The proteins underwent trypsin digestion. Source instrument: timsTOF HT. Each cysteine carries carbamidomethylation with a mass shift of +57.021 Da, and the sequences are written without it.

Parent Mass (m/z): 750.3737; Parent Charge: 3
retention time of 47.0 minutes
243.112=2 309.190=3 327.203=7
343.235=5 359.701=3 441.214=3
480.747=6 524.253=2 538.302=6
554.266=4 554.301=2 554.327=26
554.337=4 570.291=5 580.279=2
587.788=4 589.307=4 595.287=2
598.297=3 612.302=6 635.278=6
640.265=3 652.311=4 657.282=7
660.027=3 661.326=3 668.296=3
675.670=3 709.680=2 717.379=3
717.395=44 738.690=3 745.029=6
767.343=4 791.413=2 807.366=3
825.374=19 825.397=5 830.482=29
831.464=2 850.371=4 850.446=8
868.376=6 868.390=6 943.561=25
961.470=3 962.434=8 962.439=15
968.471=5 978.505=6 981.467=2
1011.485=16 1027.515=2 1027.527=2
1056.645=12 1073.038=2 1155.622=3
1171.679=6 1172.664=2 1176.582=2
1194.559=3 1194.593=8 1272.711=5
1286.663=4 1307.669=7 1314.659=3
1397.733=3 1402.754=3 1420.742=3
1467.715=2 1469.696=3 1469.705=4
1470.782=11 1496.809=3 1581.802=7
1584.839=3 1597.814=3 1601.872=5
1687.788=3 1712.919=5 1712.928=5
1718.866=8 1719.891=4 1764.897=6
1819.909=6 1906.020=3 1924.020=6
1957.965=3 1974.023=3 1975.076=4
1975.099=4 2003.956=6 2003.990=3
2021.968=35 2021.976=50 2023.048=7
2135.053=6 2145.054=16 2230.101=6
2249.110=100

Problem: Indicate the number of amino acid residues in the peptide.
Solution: It has 21 residues.

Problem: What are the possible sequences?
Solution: NISDTHLFVFIHGGSFTGGDK
Reliability: 99%

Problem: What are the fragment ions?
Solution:
y9	825.374
y10	962.434
y13^2	661.326
y15	1581.802
y15^2	791.413
y16	1718.866
y17	1819.909
y19	2021.968
y19^2	1011.485
y20	2135.053
b6	668.296
b9	1027.515
b10^2	587.788
y9-H2O	807.366
y19-H2O	2003.956
Likely also present: QVVPNPTNQTDILIYPNPVK (3+), giving b3 327.203, y3 343.235, y5 554.327, y6 717.395, b8 850.446, y8 943.561, b9 978.505, y9 1056.645, y11 1272.711, b13 1420.742, y15 1712.919, y17 1924.020